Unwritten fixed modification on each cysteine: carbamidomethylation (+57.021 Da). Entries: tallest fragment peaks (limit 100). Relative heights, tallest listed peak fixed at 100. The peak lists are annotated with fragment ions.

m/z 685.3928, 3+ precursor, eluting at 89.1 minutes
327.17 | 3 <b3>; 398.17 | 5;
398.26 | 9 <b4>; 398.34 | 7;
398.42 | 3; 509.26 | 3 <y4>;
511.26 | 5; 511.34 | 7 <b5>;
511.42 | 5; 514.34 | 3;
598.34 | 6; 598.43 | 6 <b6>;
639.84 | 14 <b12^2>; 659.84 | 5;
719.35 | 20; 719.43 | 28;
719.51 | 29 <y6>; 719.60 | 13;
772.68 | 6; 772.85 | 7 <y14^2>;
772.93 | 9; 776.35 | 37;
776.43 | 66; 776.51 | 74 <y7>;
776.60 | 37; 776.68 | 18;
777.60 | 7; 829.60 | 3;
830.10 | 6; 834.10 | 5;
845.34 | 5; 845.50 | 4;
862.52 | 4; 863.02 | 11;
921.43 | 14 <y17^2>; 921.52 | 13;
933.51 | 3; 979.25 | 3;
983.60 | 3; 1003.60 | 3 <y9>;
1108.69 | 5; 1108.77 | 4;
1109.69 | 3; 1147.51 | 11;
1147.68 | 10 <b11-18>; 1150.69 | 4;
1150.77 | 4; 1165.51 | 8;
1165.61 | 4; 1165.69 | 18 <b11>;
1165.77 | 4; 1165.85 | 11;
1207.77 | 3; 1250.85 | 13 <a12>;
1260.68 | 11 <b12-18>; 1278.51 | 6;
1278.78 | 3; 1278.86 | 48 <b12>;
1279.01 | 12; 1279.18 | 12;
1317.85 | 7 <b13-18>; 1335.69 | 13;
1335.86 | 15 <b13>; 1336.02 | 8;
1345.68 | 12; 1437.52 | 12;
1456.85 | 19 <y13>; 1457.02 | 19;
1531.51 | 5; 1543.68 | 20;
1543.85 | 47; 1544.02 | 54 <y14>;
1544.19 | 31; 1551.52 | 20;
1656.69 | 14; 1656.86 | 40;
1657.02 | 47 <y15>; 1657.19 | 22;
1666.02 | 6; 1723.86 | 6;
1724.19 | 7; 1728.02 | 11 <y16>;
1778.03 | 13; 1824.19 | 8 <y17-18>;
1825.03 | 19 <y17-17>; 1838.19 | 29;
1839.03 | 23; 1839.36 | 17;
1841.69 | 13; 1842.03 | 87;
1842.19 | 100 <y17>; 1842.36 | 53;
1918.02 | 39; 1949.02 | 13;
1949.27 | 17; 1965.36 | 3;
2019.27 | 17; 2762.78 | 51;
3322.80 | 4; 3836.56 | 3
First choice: VINALSKPIDNLGPINFTK
How sure: very strong, 99%
Other possibilities: n/a
PTMs: none; Share of listed intensity explained: 33%; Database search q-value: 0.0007; Precursor neutral mass: 2053.157 Da

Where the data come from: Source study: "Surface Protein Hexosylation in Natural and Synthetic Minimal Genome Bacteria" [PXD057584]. The study covers Mycoplasmoides genitalium G37 and Mycoplasma mycoides subsp. capri str. GM12. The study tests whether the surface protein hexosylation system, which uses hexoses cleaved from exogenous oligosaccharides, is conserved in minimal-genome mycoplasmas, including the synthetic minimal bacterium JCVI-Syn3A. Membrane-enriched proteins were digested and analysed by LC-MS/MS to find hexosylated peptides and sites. Recorded for this sample: strain: JCVI-Syn3A; material: membrane-enriched cell fraction; genotype: synthetic minimal genome; medium: SP4 medium with 3 mg/mL maltose; time: stationary phase; extract: trypsin/Lys-C digest, C18 cleanup. Proteolysis: trypsin. MS used: LTQ Orbitrap Velos Pro. Fragment tolerance: 0.5 m/z.